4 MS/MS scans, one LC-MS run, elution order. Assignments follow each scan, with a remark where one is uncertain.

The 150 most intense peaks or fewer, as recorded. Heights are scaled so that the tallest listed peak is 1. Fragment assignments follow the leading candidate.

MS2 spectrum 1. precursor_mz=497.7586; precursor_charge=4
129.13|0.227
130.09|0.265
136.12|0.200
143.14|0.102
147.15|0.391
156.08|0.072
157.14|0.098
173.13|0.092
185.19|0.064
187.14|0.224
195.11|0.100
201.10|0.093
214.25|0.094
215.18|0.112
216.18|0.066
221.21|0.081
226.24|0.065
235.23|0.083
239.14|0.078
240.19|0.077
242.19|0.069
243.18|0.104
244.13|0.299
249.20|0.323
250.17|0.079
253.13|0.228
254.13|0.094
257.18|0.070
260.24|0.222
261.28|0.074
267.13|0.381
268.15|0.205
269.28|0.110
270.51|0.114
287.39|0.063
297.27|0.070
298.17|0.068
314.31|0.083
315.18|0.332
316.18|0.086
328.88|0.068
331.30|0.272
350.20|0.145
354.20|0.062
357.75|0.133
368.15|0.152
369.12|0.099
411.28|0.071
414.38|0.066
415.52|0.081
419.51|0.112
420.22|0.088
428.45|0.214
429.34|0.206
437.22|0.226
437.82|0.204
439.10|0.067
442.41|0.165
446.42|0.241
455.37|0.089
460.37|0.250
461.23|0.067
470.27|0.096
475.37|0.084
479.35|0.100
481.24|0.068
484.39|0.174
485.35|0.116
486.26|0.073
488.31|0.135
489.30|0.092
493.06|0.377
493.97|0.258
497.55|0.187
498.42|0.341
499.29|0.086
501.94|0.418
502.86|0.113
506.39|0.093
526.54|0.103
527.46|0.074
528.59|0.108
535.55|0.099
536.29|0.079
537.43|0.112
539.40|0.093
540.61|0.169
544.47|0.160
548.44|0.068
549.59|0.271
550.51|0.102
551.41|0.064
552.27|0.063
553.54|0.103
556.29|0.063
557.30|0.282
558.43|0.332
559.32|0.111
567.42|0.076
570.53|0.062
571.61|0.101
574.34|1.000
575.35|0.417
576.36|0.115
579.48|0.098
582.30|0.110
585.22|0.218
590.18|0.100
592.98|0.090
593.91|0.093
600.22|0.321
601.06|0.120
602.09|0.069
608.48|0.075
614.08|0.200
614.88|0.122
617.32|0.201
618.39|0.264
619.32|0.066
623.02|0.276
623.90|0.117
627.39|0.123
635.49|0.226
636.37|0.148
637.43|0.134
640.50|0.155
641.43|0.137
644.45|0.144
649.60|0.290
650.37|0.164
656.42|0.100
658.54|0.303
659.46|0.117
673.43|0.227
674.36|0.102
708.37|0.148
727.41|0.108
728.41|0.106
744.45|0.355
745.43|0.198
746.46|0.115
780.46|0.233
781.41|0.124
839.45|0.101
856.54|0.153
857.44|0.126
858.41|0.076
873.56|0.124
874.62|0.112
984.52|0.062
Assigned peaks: y(1) at 147.15; y(2) at 260.24; y(3) at 331.30; y(4) at 460.37; y(5) at 574.34; y(6) at 673.43; y(7) at 744.45; y(8) at 873.56; b(2) at 267.13; b(3) at 368.15; b(8)^2 at 501.94; b(10)^2 at 623.02; b(11)^2 at 658.54; y(1)-H2O at 129.13; y(2)-H2O at 242.19; y(5)-H2O at 556.29; y(6)-NH3 at 656.42; y(7)-NH3 at 727.41; b(3)-H2O at 350.20; b(5)-H2O at 600.22; b(8)-H2O at 984.52; a(2) at 239.14; y(8)^2 or b(4)-H2O at 437.22; Y immonium at 136.12; y(4) M+1 at 461.23; y(5) M+1 at 575.35; b(5)-H2O M+1 at 601.06; y(6) M+1 at 674.36; y(7) M+1 at 745.43
Peptide candidates:
  EHTSYKQQLEAVNEAIK	0.98

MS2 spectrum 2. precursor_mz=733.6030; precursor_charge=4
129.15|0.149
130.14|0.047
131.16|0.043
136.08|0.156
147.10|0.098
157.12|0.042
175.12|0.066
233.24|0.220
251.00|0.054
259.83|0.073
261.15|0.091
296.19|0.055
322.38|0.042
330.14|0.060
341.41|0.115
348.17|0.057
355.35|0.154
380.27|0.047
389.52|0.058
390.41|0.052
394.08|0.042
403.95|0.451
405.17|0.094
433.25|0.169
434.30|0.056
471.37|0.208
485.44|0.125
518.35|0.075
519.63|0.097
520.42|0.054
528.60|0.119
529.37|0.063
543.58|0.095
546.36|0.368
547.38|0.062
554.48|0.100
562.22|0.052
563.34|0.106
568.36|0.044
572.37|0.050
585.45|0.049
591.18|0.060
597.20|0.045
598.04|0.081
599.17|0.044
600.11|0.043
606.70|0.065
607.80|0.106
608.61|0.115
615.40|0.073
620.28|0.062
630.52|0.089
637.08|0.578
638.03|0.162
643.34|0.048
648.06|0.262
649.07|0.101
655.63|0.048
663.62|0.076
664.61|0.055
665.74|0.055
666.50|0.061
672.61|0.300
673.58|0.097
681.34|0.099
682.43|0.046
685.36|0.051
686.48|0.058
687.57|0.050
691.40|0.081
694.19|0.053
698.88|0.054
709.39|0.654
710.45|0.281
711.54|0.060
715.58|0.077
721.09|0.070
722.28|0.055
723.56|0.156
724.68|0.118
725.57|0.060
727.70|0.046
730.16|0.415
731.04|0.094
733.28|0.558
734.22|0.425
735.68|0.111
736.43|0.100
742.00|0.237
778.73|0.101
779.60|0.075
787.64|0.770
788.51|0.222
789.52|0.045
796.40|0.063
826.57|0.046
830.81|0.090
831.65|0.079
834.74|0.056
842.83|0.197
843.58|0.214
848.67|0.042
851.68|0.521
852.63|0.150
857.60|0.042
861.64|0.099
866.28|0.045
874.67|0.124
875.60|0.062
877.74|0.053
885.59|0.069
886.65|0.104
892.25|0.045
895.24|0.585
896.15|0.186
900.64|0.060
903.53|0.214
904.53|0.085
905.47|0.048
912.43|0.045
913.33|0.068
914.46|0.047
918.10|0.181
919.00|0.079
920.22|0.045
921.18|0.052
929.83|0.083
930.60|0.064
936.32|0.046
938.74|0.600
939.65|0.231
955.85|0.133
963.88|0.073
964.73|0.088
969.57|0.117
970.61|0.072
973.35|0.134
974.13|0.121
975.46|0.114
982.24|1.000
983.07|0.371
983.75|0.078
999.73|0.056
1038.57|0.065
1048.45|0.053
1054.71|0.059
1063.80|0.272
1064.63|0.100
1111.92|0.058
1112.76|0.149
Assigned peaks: y(1) at 147.10; y(5) at 630.52; y(11)^2 at 730.16; y(12)^2 at 787.64; y(13)^2 at 851.68; y(14)^2 at 895.24; y(15)^2 at 938.74; y(16)^2 at 982.24; y(17)^2 at 1063.80; b(3) at 296.19; b(4) at 433.25; b(5) at 546.36; b(6) at 709.39; b(6)^2 at 355.35; b(7)^2 at 403.95; b(8) at 969.57; b(8)^2 at 485.44; y(1)-H2O at 129.15; b(6)-H2O at 691.40; Y immonium at 136.08; b(5) M+1 at 547.38; b(6) M+1 at 710.45; b(8) M+1 at 970.61
Peptide candidates:
  ASHHIYPYSSSQDDEEWLRPVMRK	0.99

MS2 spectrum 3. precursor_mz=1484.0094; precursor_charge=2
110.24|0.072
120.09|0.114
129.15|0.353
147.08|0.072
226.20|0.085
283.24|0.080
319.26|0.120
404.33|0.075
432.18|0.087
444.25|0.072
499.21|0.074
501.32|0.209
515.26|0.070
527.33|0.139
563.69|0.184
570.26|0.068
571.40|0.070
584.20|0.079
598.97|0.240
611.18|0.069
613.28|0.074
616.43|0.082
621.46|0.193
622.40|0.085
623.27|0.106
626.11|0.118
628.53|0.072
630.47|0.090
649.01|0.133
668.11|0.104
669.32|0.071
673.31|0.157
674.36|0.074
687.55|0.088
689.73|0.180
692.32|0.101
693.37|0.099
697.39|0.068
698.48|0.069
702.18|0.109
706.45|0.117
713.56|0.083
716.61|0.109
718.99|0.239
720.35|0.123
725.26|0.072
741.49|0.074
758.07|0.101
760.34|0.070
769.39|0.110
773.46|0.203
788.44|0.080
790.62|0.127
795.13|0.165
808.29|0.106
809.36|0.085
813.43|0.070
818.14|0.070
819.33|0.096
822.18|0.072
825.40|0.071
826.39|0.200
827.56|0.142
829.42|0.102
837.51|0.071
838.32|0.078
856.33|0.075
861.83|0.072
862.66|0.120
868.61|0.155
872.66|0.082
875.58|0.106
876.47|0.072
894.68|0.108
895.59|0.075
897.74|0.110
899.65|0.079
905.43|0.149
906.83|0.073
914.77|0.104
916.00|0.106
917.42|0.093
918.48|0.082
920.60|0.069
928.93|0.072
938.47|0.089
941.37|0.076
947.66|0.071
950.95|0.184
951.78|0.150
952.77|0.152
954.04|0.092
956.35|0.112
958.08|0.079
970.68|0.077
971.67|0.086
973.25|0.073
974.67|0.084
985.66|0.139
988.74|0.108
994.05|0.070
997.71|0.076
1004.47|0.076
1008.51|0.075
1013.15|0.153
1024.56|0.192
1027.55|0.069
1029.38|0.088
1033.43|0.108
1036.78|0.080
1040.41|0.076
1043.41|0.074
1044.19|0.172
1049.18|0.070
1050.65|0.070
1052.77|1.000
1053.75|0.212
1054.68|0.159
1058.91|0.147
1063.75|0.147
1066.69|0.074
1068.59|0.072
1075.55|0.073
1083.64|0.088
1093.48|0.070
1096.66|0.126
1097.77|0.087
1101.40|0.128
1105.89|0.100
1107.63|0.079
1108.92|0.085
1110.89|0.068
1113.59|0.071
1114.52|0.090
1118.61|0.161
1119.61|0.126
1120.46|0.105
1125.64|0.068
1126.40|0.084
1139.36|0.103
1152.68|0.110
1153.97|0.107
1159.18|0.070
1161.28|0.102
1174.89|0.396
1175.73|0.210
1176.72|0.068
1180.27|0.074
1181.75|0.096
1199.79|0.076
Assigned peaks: no ion series assigned
Peptide candidates: none found

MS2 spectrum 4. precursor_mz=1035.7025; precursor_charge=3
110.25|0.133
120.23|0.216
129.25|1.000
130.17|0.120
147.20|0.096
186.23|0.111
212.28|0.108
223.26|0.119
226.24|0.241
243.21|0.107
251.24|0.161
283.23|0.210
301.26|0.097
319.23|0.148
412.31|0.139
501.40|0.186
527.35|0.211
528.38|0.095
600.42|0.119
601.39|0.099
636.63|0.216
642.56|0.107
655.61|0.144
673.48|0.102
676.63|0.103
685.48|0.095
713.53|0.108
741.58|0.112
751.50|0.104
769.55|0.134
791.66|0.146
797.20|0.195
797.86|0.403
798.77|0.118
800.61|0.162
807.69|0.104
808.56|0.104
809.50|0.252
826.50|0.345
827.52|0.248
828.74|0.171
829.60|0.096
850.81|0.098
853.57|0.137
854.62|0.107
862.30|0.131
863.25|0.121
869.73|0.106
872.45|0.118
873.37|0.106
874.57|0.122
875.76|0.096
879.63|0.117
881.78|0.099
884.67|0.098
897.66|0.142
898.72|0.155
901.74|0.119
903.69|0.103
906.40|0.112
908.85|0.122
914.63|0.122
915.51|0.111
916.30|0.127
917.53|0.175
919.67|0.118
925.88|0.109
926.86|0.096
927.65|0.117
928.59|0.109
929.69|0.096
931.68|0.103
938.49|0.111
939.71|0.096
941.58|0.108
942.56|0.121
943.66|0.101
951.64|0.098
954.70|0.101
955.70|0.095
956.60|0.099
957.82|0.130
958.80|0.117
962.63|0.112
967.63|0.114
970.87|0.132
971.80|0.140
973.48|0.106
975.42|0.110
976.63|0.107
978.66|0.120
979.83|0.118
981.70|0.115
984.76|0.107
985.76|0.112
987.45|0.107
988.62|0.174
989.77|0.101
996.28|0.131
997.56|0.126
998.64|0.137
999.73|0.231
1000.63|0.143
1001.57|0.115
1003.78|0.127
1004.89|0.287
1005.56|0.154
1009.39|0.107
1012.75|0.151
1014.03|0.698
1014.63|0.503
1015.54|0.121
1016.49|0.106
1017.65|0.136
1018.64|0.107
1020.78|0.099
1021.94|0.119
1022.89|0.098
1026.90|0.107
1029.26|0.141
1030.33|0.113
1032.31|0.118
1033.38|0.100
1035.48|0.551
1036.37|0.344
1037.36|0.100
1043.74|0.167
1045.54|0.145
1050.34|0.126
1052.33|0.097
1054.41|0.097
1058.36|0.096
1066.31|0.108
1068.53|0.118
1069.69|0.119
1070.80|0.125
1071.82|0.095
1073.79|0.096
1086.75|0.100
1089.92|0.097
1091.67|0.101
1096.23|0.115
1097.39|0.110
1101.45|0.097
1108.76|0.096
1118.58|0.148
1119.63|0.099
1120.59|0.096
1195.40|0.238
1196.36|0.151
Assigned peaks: no ion series assigned
Peptide candidates: no reliable match

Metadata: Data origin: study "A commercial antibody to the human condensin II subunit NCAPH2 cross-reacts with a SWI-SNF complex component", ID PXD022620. In terms of species, the sample is from Homo sapiens. Immunoprecipitated proteins digested on beads; peptides on PepMap C18 trap and 50 cm PepMap C18 column, 4-32% ACN 90 min gradient; Orbitrap Fusion or Fusion Lumos, HCD fragmentation, ion-trap MS2, data-dependent acquisition. Sample conditions: extract: on-bead tryptic digest of immunoprecipitate; method: Orbitrap Fusion. Proteolytic enzyme: trypsin. The technique used to fragment the peptides was HCD. The fragment scans are low resolution (about ±0.5 m/z).